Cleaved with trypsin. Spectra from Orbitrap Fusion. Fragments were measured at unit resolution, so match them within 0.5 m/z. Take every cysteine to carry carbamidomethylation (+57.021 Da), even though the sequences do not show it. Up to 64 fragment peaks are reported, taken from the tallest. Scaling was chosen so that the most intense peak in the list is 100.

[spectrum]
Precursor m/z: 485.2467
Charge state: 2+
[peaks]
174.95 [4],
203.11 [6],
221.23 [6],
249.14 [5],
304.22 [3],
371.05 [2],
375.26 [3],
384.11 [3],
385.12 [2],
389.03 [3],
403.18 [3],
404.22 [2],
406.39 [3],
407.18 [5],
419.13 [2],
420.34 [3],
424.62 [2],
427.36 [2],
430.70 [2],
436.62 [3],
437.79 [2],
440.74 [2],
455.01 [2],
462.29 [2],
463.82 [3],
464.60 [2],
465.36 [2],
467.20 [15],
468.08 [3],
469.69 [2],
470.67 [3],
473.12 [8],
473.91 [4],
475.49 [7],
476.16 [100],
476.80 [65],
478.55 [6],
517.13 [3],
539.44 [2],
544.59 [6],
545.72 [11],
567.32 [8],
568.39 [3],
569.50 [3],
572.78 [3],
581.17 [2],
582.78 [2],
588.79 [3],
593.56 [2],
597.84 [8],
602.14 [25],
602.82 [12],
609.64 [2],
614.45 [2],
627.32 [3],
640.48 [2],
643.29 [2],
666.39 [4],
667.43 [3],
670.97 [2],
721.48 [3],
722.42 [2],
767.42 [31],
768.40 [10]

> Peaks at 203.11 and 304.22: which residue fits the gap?
The spacing comes out at 101.11. That corresponds to threonine (T), residue mass 101.05.

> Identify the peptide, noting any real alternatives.
AMTVFWSK (highly likely, 90%)

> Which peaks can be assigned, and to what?
p-H2O²⁺ (476.16); y6 (767.42); y6+i (768.40); y4 (567.32); b2 (203.11); y5 (666.39); b3 (304.22); y3 (420.34); y4+i (568.39); y5+i (667.43)

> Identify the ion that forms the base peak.
Peak m/z 476.16 -> p-H2O²⁺: the whole peptide after loss of water.

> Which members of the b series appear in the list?
b2 and b3.